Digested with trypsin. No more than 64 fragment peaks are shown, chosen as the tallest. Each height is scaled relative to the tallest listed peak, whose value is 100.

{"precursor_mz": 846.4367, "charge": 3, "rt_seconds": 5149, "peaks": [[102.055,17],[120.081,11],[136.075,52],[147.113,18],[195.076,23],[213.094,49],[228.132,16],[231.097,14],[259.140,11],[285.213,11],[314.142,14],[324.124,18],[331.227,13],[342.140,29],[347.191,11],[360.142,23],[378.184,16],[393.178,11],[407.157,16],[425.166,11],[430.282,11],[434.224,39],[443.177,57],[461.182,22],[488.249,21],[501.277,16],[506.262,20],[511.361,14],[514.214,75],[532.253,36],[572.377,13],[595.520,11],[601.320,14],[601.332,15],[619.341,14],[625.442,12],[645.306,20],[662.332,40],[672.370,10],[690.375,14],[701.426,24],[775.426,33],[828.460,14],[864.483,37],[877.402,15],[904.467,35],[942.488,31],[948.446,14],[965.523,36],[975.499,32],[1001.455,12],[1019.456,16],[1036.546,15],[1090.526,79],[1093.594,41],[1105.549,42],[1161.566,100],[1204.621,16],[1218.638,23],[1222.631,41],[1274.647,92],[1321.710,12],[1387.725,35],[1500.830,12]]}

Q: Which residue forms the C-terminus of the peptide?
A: Lysine, symbol K.

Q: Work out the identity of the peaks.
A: 102.055 [a1], 136.075 [immonium Y], 147.113 [y1], 231.097 [b2], 347.191 [y3], 360.142 [b3], 393.178 [int. SYAA], 434.224 [y4], 443.177 [b4-H2O], 461.182 [b4], 488.249 [y9^2+], 514.214 [b5-H2O], 645.306 [b6], 662.332 [y6], 775.426 [y7], 877.402 [b8-H2O], 904.467 [y8], 948.446 [b9-H2O], 975.499 [y9], 1019.456 [b10-H2O], 1090.526 [y10], 1161.566 [y11], 1204.621 [y23^2+], 1274.647 [y12], 1387.725 [y13], 1500.830 [y14]

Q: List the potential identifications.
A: (+42.01)-STETALSYAALILADAEIEVSAEK
Confidence: 0.99
Likely co-fragmented peptide: VAGITTNIGDYLVEGATYEAAVALK (3+), giving 228.132 [b3], 572.377 [y6], 864.483 [y8], 942.488 [b10], 1093.594 [y11], 1105.549 [b11], 1218.638 [b12], 1222.631 [y12]